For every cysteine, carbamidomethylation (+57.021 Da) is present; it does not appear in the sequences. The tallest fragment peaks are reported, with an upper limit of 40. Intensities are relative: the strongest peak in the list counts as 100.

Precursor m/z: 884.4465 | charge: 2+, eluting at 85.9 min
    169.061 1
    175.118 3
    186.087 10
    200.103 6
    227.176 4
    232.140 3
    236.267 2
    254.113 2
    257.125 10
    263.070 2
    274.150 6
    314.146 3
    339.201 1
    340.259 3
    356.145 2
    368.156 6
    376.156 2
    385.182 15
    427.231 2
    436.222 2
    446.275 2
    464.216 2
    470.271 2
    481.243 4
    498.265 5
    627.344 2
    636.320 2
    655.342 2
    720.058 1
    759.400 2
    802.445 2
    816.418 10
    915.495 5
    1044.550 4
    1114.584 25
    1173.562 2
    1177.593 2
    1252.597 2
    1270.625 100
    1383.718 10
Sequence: ANAQIPEEVGPSEASLR
Reliability: 99%
PTMs: none; Elemental formula: C74H122N22O28; Error: -0.8 ppm; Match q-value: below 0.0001; Protein: Vacuolar ATPase assembly protein VMA22 (Ccdc115, F7FFC1); Organism: Rattus norvegicus; Precursor neutral mass: 1766.878 Da
Peaks accounted for: 175.118 = y1, 446.275 = y4, 759.400 = y7, 816.418 = y8, 915.495 = y9, 1044.550 = y10, 1173.562 = y11, 1270.625 = y12, 1383.718 = y13, 186.087 = b2, 257.125 = b3, 385.182 = b4, 498.265 = b5, 1252.597 = y12-H2O, 169.061 = b2-NH3, 368.156 = b4-NH3, 481.243 = b5-NH3, 470.271 = a5, 200.103 = internal AQ, 314.146 = internal NAQ, 339.201 = internal QIP, 356.145 = internal PEE, 427.231 = internal NAQI

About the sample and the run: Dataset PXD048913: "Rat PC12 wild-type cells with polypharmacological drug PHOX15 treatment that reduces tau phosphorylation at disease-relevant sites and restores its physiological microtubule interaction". Sample species: Rattus norvegicus. enzyme=trypsin. These spectra were measured on Q Exactive.